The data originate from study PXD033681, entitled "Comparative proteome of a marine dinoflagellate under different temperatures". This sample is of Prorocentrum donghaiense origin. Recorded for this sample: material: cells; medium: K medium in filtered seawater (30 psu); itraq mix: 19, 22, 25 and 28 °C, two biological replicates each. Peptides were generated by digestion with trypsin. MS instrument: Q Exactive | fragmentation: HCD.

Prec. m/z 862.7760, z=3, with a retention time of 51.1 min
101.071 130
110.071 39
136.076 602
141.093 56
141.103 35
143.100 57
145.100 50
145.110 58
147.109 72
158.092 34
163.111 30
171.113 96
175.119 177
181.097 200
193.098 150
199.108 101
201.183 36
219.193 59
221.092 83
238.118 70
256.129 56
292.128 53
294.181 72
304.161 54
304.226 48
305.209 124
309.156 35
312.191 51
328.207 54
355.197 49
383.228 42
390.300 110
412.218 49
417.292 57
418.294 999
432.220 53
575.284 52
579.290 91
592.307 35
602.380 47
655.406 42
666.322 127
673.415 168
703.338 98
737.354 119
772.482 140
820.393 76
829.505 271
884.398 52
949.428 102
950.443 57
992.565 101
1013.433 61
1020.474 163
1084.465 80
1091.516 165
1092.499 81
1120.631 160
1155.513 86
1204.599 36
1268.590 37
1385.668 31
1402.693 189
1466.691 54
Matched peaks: y1 (175.119), y2 (304.161), y3 (432.220), y4 (579.290), y5 (666.322), y6 (737.354), y9 (1084.465), y10 (1155.513), y11 (1268.590), y13 (1466.691), b1 (418.294), b3 (602.380), b4 (673.415), b5 (772.482), b6 (829.505), b7 (992.565), b8 (1120.631), y1-NH3 (158.092), b4-H2O (655.406), a1 (390.300), internal AV (171.113), internal PT-H2O (181.097), internal GY-CO (193.098), internal PT (199.108), internal GY (221.092), internal PSA-H2O (238.118), internal PSA (256.129), internal YQ (292.128), internal PTL-H2O (294.181), internal PTL (312.191), internal PSAV (355.197), internal PTLA (383.228), internal PSAVG (412.218), internal PSAVGY (575.284), imm(Q) (101.071), imm(Y) (136.076)
Call: [+304.2054]-IPSAVGYQPTLASEMASFQER
How sure: 99%
Competing matches: none
PTMs: an iTRAQ 8-plex tag on the N-terminus; Elemental formula: C107[13C]7H180N29[15N]O36S; Error: -1.6 ppm; Share of listed intensity explained: 71%; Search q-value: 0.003; Protein match: H(+)-transporting two-sector ATPase (atpB, A8CCZ5); Protein positions: 127-147; Order not fixed by the main ion series: P2-S3, P9-T10, S13-M15